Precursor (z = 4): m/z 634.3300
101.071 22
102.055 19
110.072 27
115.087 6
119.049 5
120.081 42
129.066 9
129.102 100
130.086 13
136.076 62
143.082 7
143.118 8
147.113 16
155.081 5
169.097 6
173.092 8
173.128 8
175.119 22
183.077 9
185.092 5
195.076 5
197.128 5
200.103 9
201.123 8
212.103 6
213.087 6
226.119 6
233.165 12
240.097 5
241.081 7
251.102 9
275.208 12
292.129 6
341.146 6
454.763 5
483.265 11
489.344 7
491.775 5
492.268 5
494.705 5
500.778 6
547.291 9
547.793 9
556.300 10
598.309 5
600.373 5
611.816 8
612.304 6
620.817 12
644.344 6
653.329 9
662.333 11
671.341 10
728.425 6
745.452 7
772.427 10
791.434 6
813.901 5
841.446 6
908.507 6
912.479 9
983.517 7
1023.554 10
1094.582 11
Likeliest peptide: EAQKRVEAAQETVADYQQTIKK 90%
PTMs: none | Calculated mass: 2533.3136 Da | Mass error: -9.0 ppm | Intensity explained: 66% | Bond coverage: 13 of 21 | Protein: Dynactin subunit 1 (DCTN1, Q14203) | Residues: 498-519 | Residues the ladder does not order: E1-E7, T19-I20
Identified fragments: 101.071 imm(Q) | 102.055 a1 | 115.087 AA-CO internal | 129.102 y1-H2O | 130.086 y1-NH3 | 136.076 imm(Y) | 143.082 AA internal | 147.113 y1 | 173.092 a2 | 173.128 TV-CO internal | 183.077 b2-H2O | 200.103 AQ internal | 201.123 TV internal | 275.208 y2 | 292.129 YQ internal | 454.763 y7(2+) | 483.265 b9-H2O(2+) | 489.344 y4 | 492.268 b9(2+) | 547.291 b10-H2O(2+) | 547.793 y9(2+) | 556.300 b10(2+) | 600.373 y5-NH3 | 611.816 b11-H2O(2+) | 612.304 b11-NH3(2+) | 620.817 b11(2+) | 662.333 b12-H2O(2+) | 671.341 b12(2+) | 728.425 y6-NH3 | 745.452 y6 | 813.901 b15(2+) | 841.446 b7 | 908.507 y7 | 912.479 b8 | 983.517 b9 | 1023.554 y8 | 1094.582 y9

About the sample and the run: The sample material stems from Homo sapiens. Recorded for this sample: material: peripheral blood mononuclear cells; treatment: untreated control; extract: cytoplasmic proteins; method: LC-MS/MS, Q Exactive. Proteolysis was carried out with trypsin. MS/MS fragmentation: HCD.